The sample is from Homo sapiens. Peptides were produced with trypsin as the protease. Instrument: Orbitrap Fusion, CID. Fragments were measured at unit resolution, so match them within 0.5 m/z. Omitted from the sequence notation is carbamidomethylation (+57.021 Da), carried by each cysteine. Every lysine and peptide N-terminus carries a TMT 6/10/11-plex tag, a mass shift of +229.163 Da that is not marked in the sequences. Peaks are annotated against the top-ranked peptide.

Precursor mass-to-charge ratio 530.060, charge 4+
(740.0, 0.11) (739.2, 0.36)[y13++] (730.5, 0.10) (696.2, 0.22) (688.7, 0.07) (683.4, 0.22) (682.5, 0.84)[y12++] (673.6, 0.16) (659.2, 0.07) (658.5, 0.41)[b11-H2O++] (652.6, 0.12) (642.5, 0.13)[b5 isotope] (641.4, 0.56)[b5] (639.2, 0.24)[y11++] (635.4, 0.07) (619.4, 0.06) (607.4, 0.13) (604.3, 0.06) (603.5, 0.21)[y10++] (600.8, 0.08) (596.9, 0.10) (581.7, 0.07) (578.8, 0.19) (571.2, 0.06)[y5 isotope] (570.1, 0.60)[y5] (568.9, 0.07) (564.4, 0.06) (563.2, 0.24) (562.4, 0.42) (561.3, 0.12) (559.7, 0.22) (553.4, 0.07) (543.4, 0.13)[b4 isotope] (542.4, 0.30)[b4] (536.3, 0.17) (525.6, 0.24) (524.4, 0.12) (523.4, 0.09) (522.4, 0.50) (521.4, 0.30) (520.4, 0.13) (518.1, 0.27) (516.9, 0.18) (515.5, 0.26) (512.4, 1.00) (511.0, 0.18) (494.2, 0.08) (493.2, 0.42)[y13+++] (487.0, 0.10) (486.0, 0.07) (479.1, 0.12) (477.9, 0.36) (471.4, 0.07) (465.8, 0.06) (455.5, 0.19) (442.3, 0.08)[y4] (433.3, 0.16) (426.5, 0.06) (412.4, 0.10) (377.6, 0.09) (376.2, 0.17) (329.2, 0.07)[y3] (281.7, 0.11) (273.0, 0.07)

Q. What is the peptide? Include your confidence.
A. LAAGVLSAFHHTLQLGPR [high]

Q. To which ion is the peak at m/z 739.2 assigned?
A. At m/z 739.2 the ion is y13++, which denotes the last 13 residues (LSAFHHTLQLGPR), charge 2+.

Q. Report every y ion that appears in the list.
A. y3, y4, y5, y10, y11, y12 and y13.